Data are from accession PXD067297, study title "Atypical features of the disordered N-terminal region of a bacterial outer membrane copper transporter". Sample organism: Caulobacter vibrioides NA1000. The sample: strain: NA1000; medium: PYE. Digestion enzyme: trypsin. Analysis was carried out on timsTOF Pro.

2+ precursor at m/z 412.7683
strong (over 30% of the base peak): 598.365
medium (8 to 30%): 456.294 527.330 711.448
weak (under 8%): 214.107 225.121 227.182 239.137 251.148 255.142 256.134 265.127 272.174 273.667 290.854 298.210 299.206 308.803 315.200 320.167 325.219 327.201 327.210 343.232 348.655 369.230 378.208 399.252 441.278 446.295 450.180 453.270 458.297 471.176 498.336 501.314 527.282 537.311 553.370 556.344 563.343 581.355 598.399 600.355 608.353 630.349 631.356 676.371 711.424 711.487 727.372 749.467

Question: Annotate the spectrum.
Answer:
255.142: y2-NH3
272.174: y2
298.210: b3
327.201: internal IAAA
456.294: y4
527.330: y5
553.370: b6
598.365: y6
711.448: y7

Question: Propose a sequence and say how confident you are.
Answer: LIAAALPR
Confidence in the match: 0.99